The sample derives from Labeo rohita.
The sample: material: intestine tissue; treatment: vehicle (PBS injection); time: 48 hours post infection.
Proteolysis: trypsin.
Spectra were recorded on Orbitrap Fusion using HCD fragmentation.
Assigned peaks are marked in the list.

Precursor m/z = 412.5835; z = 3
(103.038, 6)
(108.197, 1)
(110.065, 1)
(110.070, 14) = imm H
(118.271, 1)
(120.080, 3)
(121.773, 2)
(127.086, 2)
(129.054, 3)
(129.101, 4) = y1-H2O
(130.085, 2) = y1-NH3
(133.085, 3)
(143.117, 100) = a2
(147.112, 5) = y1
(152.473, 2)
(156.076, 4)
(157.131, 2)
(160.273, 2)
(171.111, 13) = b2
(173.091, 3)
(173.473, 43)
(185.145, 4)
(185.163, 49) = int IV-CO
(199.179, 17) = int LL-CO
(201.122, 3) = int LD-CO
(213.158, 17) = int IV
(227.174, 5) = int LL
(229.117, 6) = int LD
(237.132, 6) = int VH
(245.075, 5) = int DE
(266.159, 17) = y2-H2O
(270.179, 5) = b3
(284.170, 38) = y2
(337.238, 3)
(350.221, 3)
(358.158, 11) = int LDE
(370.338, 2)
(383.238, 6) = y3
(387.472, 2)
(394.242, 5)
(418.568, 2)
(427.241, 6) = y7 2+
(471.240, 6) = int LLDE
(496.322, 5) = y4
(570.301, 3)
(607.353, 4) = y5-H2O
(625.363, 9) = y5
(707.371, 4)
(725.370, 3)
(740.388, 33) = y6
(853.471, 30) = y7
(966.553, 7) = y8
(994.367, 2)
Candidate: GIVLLDELVHK, 0.99
PTMs: none
Monoisotopic mass: 1234.7285 Da
Precursor mass error: +0.1 ppm
Matched intensity: 79%
Cleavages seen: 9 of 10
Precursor neutral mass: 1234.729 Da
Order taken from the database: G1-I2